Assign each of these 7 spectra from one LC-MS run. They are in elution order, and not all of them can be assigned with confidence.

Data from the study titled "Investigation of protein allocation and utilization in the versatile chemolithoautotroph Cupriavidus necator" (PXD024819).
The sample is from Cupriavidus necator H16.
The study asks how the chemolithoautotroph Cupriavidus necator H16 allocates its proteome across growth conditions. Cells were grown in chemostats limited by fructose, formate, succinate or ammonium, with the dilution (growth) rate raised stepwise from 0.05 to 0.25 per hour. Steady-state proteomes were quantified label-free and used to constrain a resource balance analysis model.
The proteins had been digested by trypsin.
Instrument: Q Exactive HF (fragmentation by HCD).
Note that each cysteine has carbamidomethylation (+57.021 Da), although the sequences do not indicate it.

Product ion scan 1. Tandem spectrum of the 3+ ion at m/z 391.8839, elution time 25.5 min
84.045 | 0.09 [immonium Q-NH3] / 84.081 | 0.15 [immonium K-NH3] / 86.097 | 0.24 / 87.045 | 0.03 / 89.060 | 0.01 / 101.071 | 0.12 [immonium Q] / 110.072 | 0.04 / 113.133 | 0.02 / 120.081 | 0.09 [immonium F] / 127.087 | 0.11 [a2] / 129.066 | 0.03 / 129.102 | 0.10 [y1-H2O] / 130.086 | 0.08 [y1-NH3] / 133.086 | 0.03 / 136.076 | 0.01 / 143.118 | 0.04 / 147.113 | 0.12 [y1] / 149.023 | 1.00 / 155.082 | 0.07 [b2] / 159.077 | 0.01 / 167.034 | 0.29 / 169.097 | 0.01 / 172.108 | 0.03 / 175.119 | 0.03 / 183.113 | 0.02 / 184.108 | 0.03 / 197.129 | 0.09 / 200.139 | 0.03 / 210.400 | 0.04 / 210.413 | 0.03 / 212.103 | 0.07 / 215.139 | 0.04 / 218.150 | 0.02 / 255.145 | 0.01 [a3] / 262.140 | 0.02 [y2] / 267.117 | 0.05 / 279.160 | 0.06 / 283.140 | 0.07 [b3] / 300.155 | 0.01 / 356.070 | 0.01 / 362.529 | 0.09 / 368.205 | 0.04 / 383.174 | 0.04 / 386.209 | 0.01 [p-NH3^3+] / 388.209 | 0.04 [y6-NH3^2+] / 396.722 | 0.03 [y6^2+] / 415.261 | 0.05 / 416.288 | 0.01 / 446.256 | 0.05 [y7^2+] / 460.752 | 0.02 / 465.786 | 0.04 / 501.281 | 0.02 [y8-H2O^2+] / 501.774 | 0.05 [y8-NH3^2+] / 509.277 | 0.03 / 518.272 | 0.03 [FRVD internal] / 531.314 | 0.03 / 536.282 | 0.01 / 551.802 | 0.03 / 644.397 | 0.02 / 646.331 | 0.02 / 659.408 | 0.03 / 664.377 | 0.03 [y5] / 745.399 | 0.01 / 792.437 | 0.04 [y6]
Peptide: (+26)-AGQVQFRVDK
Estimated confidence: 65%

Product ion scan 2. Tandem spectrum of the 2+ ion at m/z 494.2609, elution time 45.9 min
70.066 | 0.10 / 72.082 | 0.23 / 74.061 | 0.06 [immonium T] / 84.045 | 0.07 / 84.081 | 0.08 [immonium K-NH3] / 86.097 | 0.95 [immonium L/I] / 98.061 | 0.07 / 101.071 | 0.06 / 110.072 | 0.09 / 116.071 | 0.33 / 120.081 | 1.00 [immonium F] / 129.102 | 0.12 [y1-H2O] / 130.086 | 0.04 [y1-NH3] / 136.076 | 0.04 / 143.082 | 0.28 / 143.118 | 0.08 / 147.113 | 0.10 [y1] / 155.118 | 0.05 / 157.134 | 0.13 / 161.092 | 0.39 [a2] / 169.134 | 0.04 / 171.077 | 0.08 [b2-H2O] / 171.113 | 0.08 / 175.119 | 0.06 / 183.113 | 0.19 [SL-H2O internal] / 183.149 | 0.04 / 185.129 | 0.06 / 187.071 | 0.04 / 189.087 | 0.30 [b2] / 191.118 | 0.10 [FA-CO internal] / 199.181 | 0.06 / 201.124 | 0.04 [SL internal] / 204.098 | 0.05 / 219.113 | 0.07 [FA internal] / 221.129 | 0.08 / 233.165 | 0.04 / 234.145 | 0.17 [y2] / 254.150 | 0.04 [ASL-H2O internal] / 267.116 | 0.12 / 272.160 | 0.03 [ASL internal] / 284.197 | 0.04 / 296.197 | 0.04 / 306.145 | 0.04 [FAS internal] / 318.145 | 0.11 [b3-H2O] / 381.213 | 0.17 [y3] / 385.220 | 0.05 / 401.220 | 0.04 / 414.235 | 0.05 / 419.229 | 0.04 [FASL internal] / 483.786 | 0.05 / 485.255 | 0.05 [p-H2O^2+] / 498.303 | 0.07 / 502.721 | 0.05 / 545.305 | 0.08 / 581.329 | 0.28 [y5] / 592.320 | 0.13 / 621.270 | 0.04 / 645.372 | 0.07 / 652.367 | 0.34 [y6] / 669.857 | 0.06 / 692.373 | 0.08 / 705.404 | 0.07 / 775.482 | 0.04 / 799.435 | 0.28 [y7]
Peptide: STFASLFSK
Estimated confidence: 99%
PTMs: none | Error: -0.1 ppm | Explained intensity: 62% | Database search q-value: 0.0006 | Species: Cupriavidus necator

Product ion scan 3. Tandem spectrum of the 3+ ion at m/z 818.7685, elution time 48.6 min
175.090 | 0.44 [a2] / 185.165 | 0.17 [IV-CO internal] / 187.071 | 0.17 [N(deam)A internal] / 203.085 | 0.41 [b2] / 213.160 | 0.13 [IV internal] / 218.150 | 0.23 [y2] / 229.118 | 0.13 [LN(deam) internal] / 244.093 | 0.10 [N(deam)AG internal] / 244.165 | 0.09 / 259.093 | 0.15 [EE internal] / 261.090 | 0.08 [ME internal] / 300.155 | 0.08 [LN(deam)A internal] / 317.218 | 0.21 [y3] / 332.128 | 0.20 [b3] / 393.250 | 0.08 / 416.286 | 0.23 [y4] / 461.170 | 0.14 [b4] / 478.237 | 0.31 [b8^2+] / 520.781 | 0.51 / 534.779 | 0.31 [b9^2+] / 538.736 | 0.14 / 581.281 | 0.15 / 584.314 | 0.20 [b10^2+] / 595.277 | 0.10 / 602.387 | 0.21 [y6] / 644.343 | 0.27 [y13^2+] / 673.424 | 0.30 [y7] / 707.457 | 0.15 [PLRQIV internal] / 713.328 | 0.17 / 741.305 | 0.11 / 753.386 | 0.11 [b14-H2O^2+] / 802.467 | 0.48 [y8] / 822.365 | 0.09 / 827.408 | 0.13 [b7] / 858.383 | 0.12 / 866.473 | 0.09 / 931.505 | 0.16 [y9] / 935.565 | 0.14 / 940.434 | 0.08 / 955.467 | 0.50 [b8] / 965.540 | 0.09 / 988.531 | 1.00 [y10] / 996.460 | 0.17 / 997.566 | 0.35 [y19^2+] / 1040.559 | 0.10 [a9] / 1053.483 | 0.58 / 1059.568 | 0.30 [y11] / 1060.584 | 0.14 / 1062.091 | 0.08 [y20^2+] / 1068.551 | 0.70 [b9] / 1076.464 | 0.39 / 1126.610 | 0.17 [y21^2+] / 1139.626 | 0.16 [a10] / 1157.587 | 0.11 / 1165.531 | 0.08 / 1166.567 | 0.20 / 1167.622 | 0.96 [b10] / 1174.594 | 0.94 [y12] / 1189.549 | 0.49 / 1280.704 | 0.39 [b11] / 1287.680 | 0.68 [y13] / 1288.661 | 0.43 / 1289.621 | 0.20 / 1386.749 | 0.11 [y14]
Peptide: AMEEPLRQIVLN(deam)AGEEASVVVAK
Estimated confidence: 99%
PTMs: deamidation on N12 | Error: +0.0 ppm | Explained intensity: 71% | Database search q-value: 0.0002 | Species: Cupriavidus necator

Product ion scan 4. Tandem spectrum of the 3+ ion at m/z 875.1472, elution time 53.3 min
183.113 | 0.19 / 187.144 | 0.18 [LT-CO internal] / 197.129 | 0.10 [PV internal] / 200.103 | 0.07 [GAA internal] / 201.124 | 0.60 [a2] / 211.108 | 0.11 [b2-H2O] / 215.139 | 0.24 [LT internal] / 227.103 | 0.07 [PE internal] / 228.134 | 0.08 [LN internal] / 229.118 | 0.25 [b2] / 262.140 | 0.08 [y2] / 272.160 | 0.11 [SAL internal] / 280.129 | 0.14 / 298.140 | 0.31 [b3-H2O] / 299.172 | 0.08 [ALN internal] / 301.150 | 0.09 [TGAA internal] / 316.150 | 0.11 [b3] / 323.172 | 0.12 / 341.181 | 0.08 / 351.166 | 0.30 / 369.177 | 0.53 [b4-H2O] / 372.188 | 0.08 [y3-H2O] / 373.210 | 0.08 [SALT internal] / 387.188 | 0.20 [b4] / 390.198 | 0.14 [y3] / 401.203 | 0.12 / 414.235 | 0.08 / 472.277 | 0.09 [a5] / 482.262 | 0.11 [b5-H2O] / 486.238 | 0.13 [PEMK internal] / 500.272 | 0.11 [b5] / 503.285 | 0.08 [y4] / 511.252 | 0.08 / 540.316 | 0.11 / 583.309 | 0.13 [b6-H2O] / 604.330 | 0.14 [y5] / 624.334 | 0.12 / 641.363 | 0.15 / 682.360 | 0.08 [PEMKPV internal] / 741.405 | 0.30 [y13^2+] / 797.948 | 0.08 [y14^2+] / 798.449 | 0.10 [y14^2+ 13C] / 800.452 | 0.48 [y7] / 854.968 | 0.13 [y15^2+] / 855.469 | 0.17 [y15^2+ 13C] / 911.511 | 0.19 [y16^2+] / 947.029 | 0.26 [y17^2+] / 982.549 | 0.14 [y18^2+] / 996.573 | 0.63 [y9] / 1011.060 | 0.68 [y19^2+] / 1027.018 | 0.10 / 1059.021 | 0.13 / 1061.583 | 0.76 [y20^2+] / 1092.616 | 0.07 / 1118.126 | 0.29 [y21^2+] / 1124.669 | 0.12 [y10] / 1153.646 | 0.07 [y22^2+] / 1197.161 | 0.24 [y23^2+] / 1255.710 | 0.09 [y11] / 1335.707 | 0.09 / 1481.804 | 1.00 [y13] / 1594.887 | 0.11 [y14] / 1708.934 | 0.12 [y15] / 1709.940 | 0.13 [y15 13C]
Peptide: EVSALTGAALNLPEMKPVPVTIQDK at M+2
Estimated confidence: 99%
PTMs: none | Explained intensity: 85% | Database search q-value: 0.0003 | Species: Cupriavidus necator

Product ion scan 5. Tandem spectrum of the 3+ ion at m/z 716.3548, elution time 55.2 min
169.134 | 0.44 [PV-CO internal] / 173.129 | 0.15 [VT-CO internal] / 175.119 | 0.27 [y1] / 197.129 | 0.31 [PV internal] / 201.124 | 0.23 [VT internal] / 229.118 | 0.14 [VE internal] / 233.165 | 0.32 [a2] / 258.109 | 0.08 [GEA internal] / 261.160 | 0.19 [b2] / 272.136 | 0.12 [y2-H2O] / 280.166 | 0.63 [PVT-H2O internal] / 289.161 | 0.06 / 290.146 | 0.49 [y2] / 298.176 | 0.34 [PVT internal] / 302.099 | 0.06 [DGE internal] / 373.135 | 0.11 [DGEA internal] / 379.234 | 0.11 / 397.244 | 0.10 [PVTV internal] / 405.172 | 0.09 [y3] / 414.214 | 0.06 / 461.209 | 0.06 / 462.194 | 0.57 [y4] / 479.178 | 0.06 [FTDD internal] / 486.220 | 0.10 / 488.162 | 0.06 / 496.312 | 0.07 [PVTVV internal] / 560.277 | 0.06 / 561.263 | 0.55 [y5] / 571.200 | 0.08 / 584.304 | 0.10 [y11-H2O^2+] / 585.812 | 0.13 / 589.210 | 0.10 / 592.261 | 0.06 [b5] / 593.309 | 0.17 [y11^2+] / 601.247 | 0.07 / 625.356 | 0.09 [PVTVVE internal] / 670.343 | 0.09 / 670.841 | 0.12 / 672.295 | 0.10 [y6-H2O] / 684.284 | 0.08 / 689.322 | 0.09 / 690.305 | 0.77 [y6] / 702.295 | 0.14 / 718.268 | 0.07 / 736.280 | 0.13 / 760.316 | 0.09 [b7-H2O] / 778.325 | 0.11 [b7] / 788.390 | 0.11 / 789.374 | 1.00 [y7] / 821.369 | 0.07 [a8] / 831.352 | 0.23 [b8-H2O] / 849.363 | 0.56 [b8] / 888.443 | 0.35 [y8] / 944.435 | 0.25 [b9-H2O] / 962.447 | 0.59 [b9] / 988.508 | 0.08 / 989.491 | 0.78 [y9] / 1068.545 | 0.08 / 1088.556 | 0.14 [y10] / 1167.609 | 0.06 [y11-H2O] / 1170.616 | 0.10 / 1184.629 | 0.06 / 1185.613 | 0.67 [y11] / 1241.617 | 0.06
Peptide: IFTDDGEAIPVTVVEVGDN(deam)R
Estimated confidence: 98%
PTMs: deamidation on N19 | Error: -0.2 ppm | Explained intensity: 84% | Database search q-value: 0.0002 | Species: Cupriavidus necator

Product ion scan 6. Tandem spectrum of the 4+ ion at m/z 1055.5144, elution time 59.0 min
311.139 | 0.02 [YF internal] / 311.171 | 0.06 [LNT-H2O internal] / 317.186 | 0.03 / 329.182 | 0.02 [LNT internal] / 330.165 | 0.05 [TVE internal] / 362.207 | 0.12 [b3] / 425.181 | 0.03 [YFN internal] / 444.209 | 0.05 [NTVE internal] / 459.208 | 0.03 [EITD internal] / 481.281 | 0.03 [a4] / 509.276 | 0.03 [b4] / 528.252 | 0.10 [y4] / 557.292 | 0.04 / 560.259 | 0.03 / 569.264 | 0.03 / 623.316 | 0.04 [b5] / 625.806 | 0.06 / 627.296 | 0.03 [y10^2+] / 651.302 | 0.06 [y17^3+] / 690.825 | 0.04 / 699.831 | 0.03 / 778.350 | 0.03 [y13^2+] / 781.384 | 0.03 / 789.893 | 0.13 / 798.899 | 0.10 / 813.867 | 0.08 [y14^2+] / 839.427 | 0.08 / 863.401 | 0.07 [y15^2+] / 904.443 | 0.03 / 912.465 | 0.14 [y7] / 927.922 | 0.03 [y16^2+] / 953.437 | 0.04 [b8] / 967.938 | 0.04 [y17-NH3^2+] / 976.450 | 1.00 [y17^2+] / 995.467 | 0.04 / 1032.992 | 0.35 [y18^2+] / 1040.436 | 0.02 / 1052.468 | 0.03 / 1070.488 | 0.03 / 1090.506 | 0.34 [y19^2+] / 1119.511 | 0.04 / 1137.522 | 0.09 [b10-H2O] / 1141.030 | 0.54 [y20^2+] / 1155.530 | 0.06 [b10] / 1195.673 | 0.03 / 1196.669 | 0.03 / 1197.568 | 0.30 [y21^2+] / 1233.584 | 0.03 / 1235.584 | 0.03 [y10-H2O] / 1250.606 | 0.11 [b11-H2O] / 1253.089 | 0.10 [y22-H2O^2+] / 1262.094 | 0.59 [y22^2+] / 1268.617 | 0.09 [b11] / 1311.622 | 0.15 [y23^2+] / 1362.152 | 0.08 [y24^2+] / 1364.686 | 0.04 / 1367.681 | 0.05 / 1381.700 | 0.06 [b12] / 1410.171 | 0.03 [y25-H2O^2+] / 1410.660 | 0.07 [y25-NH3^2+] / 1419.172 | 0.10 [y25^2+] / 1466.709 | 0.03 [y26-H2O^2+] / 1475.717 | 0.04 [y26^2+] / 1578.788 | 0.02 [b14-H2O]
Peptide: VVYFNSQDTTILNTVEITDLPEVACAAPEDLRDSHER at M+1
Estimated confidence: 99%
PTMs: only the fixed ones | Explained intensity: 84% | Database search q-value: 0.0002 | Species: Cupriavidus necator

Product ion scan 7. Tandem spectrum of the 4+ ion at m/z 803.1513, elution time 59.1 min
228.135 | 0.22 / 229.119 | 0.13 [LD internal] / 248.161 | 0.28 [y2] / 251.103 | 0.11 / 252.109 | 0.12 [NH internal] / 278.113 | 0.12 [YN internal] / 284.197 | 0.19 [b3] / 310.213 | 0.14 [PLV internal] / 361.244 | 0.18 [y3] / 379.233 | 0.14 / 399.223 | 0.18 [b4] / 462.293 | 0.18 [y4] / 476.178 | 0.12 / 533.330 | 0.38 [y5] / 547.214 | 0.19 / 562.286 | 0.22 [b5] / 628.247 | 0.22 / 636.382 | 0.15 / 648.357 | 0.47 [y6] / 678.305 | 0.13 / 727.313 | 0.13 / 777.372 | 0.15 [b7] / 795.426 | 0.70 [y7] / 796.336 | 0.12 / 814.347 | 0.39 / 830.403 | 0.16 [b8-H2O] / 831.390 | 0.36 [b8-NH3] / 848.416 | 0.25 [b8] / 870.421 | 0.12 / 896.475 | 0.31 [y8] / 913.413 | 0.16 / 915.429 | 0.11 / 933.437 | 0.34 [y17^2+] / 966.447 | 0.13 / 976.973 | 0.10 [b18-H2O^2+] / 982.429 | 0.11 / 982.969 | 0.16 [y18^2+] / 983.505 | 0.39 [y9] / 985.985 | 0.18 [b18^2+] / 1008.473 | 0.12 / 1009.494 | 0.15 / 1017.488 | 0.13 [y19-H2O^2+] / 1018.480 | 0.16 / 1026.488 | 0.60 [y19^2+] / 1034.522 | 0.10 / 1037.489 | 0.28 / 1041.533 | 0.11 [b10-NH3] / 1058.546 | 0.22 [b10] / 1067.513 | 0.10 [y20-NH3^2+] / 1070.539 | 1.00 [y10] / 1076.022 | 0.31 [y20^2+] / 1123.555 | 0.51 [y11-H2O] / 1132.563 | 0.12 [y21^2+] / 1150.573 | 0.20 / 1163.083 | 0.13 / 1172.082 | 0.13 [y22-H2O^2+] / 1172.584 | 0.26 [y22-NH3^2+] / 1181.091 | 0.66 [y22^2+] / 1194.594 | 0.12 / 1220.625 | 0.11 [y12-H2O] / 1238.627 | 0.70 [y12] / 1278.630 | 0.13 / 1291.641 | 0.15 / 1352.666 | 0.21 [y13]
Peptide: GILDYNTAPLVSVDFNHNPASSTFDATLTK at M+1
Estimated confidence: 99%
PTMs: none | Explained intensity: 73% | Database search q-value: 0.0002